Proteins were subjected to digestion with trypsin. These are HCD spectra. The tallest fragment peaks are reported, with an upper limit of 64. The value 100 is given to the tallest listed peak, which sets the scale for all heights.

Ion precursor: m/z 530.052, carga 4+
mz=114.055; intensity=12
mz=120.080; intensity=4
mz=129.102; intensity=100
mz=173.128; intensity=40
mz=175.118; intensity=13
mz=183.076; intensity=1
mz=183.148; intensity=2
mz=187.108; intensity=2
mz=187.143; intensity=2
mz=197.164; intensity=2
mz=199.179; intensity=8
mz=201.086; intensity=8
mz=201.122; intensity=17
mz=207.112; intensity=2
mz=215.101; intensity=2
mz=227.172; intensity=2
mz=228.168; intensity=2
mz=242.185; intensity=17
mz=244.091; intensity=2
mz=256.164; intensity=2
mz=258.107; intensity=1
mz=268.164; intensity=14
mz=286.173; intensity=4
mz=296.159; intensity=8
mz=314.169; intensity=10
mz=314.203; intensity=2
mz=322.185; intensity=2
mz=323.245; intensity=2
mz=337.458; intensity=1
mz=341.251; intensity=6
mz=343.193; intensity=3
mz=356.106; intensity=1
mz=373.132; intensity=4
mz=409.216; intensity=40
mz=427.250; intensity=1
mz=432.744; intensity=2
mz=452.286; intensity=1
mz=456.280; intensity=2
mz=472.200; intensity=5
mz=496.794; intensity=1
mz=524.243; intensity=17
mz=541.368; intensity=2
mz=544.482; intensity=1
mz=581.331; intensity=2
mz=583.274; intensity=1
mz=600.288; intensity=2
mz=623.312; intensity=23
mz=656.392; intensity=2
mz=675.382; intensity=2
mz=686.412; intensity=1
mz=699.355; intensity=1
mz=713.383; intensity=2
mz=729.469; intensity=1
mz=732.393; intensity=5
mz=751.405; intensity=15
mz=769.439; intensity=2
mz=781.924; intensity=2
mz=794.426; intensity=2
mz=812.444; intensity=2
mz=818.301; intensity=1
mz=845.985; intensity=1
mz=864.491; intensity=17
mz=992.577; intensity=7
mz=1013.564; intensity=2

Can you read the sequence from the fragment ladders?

In neutral form, the 4+ precursor at m/z 530.052 has a mass of 2116.179 Da.

From the C-terminus, the y series, with water plus one proton (19.018) as its origin:
y1 175.118: +156.100 = R
y2 322.185: +147.067 = F
y3 409.216: +87.031 = S
y4 524.243: +115.027 = D
y5 623.312: +99.069 = V
y6 751.405: +128.093 = K
y7 864.491: +113.086 = L/I
y8 992.577: +128.086 = K
Gap between the last y ion and the whole peptide (MH+): 1124.61 = unidentified residues

b ladder as read from the N-terminus, with a proton (1.007) as the base:
b1 114.055: +113.048 = A with the terminal +42.01
b2 201.086: +87.031 = S
b3 314.169: +113.083 = L/I
b4 427.250: +113.081 = L/I
b ion 769.439: +342.189 = possibly R + W (order not shown)

Between the cleavages of b 769.439 and y 992.577, by the precursor mass: 356.18 = unidentified residues

These steps get as far as [Acetyl]-ASLL(342.189 Da)(356.18 Da)KLKVDSFR, leaving the gaps open. Read L as L or I.

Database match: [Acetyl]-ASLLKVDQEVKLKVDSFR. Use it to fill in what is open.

Gap 342.189 -> KVD (342.190)
Gap 356.18 -> QEV (356.170)
Peptide mass: 2116.189 Da (calculated).

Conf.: 0.99
Peak labels: b1 = 114.055, immonium F = 120.080, internal SL-CO = 173.128, y1 = 175.118, b2-H2O = 183.076, internal VD-CO = 187.108, internal LL-CO = 199.179, b2 = 201.086, internal SL = 201.122, internal VD = 215.101, internal LL = 227.172, internal KV = 228.168, internal LK = 242.185, internal DQ = 244.091, internal QE = 258.107, a3 = 286.173, b3-H2O = 296.159, b3 = 314.169, internal SLL = 314.203, y2 = 322.185, internal LKV = 341.251, internal KVD = 343.193, internal DQE = 373.132, y3 = 409.216, b4 = 427.250, y7 2+ = 432.744, internal LKVD = 456.280, internal VDQE = 472.200, y8 2+ = 496.794, y4 = 524.243, y5 = 623.312, b12-NH3 2+ = 675.382, y12 2+ = 732.393, y6 = 751.405, b7 = 769.439, y13 2+ = 781.924, y7 = 864.491, y8 = 992.577